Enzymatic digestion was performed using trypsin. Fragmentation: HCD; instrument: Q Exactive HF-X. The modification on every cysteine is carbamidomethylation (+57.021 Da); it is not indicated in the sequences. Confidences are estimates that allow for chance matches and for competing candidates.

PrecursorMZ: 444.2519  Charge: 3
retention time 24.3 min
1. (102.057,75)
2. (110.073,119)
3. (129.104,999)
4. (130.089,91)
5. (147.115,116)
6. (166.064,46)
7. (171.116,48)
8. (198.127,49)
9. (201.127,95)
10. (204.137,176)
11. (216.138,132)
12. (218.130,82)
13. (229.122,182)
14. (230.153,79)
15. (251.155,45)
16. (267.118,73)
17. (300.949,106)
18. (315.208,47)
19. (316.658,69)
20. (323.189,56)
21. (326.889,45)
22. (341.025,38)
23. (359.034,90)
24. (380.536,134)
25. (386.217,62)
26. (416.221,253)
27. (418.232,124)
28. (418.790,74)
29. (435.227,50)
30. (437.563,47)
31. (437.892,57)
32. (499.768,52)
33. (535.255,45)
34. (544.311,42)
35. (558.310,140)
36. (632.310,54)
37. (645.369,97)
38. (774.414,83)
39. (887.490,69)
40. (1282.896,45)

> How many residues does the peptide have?
Residues: 12.

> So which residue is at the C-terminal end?
K, lysine.

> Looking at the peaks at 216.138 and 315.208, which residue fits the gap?
The spacing comes out at 99.070. That corresponds to valine (V), residue mass 99.068.

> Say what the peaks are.
102.057: E immonium, 129.104: y1-H2O, 130.089: y1-NH3, 147.115: y1, 198.127: b2-H2O, 204.137: y2, 216.138: b2, 315.208: b3, 323.189: y6^2+, 416.221: y4, 499.768: y9-H2O^2+, 544.311: y5, 558.310: y10^2+, 645.369: y6, 774.414: y7, 887.490: y8

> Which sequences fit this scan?
SKVEIETKPN[Deamidated]GK
Est. probability: 98%